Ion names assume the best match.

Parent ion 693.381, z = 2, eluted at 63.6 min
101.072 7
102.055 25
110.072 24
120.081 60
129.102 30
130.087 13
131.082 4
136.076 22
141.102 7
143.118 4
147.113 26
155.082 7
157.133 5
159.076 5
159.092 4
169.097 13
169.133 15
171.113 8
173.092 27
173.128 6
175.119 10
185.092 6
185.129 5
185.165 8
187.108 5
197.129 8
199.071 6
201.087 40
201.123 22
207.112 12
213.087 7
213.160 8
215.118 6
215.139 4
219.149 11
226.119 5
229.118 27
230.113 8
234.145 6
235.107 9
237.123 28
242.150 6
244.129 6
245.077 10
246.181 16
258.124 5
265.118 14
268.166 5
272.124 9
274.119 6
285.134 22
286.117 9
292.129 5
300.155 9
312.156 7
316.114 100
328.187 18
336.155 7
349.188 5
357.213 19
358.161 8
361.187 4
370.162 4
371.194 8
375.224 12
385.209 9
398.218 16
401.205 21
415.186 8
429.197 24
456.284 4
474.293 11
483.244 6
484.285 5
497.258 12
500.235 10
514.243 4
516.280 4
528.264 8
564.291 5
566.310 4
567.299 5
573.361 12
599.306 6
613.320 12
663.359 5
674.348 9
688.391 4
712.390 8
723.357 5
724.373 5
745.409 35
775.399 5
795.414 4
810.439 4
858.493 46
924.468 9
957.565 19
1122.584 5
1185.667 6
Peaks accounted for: 147.113 = y1 | 246.181 = y2 | 375.224 = y3 | 474.293 = y4 | 573.361 = y5 | 688.391 = y6 | 745.409 = y7 | 858.493 = y8 | 957.565 = y9 | 1185.667 = y11 | 201.087 = b2 | 316.114 = b3 | 429.197 = b4 | 528.264 = b5 | 129.102 = y1-18 | 130.087 = y1-17 | 357.213 = y3-18 | 456.284 = y4-18 | 173.092 = a2 | 401.205 = a4 | 272.124 = internal GDV | 328.187 = internal DLV | 358.161 = internal EDL | 371.194 = internal GDVV | 385.209 = internal VLGD | 102.055 = imm(E)
Best candidate: AEDLVLGDVVEVK
Estimated confidence: very strong, 99%
Mods: none | Share of listed intensity explained: 45% | Backbone bonds with an ion: 11 of 12 | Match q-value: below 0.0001 | Neutral mass: 1384.747 Da

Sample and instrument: Derived from Drosophila melanogaster. Protein digestion was performed with trypsin. MS/MS on Q Exactive, fragmentation by HCD.